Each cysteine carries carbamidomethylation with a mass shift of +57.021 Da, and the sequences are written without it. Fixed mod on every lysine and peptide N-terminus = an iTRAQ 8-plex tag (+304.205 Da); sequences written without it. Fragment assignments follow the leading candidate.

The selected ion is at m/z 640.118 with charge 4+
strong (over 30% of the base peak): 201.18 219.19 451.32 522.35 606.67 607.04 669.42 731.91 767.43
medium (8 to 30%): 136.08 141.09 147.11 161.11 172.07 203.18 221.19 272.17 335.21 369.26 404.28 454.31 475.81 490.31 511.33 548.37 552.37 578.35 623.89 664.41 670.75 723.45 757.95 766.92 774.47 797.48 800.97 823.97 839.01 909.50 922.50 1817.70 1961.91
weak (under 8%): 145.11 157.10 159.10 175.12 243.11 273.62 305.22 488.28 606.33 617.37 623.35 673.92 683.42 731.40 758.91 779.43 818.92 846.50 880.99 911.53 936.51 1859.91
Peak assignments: 172.07 internal-NG, 243.11 internal-NGA, 305.22 tag ion, 335.21 y3^2+, 369.26 b1^2+, 451.32 y1, 475.81 b3^2+, 511.33 b4^2+, 522.35 y2, 617.37 b6^2+, 669.42 y3, 731.91 b8^2+, 758.91 b9-NH3^2+, 767.43 b9^2+, 797.48 y5, 823.97 b10^2+, 880.99 b11^2+, 909.50 b12^2+, 911.53 y6, 936.51 b13-NH3^2+
Top hit: KVNAPDNDALNGAFAK
Posterior probability: 99%
Modified residues: only the fixed ones
Calculated mass: 2556.4428 Da
Intensity explained: 45%
Backbone bonds with an ion: 12 of 15
Neutral mass: 2556.443 Da
Order taken from the database: V2-N3, P5-D6, N7-D8

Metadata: Sample from Phaeodactylum tricornutum. Trypsin digestion, iTRAQ 8-plex labelling, fractionation, IMAC phosphopeptide enrichment for phospho runs, LC-MS/MS on LTQ Orbitrap Velos or Velos Pro. Sample conditions: material: cells; fraction: fraction 1. Spectra were acquired on LTQ Orbitrap Velos.